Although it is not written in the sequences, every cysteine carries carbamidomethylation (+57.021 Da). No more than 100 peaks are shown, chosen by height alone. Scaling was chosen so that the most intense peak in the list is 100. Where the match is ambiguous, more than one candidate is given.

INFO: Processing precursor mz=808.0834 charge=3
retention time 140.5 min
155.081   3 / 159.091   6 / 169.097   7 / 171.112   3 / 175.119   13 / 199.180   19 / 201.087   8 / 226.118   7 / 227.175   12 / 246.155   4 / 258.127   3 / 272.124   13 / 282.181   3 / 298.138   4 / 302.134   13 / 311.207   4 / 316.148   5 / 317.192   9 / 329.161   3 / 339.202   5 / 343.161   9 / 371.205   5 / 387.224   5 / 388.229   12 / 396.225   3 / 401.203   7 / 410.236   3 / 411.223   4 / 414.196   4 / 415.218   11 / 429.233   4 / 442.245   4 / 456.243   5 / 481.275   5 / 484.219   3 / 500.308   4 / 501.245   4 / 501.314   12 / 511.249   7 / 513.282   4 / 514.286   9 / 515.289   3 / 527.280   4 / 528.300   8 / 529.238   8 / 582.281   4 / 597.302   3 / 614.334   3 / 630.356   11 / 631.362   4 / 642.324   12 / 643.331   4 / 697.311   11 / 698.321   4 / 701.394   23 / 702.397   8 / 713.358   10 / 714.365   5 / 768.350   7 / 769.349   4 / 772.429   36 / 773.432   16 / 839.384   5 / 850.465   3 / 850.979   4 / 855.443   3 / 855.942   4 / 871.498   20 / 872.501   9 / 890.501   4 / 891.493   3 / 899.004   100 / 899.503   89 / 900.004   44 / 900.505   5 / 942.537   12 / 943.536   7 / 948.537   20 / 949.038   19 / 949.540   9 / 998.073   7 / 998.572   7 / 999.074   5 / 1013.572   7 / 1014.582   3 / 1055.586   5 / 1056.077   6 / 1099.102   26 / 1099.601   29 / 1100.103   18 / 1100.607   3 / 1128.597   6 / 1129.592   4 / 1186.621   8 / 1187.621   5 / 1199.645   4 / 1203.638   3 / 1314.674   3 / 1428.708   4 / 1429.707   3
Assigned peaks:
mz,ion
175.119,y1 +R
246.155,y2 +A
317.192,y3 +A
388.229,y4 +A
501.314,y5 +L
630.356,y6 +E
701.394,y7 +A
772.429,y8 +A
871.498,y9 +V
942.537,y10 +A
1013.572,y11 +A
1128.597,y12 +D
1199.645,y13 +A
1314.674,y14 +D
1428.708,y15 +N
855.443,y18^2+ +PAL
201.087,b2 +AE
272.124,b3 +A
343.161,b4 +A
529.238,b5 +W
642.324,b6 +L
713.358,b7 +A
371.205,y4-17
501.245,a5
282.181,internal-LAP
329.161,internal-AAW
396.225,internal-PALN
414.196,internal-ALND
442.245,internal-AAWL
511.249,internal-PALND
159.091,W immonium
631.362,y6 isotope
643.331,b6 isotope
702.397,y7 isotope
714.365,b7 isotope
773.432,y8 isotope
855.942,y18^2+ isotope
872.501,y9 isotope
943.536,y10 isotope
1014.582,y11 isotope
1129.592,y12 isotope
1429.707,y15 isotope
Rank 1: AEAAWLAPALNDADAAVAAELAAAR 99%
Mods: none
Elemental formula: C106H168N30O35
Calculated monoisotopic mass: 2421.2288 Da
Precursor mass error: -0.2 ppm
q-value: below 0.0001
Protein match: Glutamate-ammonia ligase adenylyltransferase (glnE, Q5LQG7)
Residues: 53-77
Order not fixed by the main ion series: A1-E2, P8-L10

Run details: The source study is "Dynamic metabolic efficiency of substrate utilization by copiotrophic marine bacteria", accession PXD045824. The study's record names Alteromonas macleodii and Ruegeria pomeroyi DSS-3. Sample conditions: strain: DSS-3; material: cells; medium: acetate. Proteins were digested with trypsin. Spectra from Orbitrap Fusion.